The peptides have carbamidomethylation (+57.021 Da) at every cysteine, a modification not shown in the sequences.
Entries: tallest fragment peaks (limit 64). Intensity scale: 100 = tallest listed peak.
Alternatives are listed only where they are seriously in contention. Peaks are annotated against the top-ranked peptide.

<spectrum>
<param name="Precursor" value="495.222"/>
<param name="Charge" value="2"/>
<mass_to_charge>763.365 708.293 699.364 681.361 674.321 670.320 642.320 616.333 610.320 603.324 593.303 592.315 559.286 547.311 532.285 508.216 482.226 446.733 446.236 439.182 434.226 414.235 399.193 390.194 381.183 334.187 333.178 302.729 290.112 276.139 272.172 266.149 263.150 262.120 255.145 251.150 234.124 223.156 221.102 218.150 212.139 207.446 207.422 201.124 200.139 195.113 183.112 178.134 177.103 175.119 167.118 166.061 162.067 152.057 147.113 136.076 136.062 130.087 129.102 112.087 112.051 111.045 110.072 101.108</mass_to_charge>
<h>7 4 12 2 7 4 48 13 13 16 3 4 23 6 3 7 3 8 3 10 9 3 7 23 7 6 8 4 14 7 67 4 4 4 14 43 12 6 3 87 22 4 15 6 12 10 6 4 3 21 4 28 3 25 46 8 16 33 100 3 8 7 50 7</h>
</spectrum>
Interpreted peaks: y1 = 147.113, y2 = 218.150, y3 = 333.178, y4 = 434.226, y5 = 547.311, b2 = 276.139, y1-H2O = 129.102, y1-NH3 = 130.087, y2-H2O = 200.139, y2-NH3 = 201.124, y6-H3PO4 = 616.333, y7-H3PO4 = 763.365, b2-CH4SO = 212.139, b6-H3PO4 = 674.321, a1 = 101.108, precursor-H3PO4++ = 446.236
Best candidate: KM[+15.9949]S[+79.9663]ITDAK (very high, 99%)
Mods: oxidation on M2 and phosphorylation on S3 | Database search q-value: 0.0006 | Protein: non-specific serine/threonine protein kinase (stk-5, Q7SBJ1) | Location: 113-120 | Precursor neutral mass: 988.429 Da | Residues whose order the peaks leave open: K1-M2

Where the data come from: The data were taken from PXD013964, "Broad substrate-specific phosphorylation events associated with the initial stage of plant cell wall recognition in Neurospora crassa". The sample is from Neurospora crassa. Experimental condition: strain: FGSC 2489; genotype: wild type; medium: Vogel's salts, pre-grown on 2% sucrose; treatment: cellobiose; dose: 0.5%; time: 2 minute; extract: IMAC phosphopeptide enrichment. Protein digestion was performed with trypsin. The experiment used Q Exactive as its mass spectrometer.